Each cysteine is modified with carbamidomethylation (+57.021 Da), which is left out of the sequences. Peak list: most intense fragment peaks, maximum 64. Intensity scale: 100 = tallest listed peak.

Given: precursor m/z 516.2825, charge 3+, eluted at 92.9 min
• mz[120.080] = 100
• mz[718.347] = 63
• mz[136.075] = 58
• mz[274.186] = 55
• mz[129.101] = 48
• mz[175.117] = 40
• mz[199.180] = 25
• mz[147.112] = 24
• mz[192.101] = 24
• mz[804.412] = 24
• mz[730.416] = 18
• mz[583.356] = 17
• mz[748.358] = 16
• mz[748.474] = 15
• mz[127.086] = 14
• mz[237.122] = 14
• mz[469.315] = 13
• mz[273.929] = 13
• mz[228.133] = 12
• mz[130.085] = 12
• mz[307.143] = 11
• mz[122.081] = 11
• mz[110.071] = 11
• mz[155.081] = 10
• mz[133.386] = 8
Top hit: KGVAINFVTNNDVR
Assignment confidence: probable
Modifications: none | Elemental formula: C67H111N21O21 | Theoretical neutral mass: 1545.8263 Da | Share of listed intensity explained: 48% | Bond coverage: 6 of 13 | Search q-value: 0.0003
Assignments:
* 120.080 = immonium F
* 175.117 = y1
* 228.133 = IN internal
* 274.186 = y2
* 469.315 = b5
* 583.356 = b6
* 718.347 = y6
* 730.416 = b7

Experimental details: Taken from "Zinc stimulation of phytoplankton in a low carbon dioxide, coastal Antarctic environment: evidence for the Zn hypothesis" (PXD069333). Recorded for this sample: organism: marine phytoplankton community (marine metagenome); material: seawater particulate biomass on GFF filter; setting: coastal Antarctic surface ocean, shipboard incubation. Digestion was done with trypsin. Acquisition was done on Orbitrap Fusion.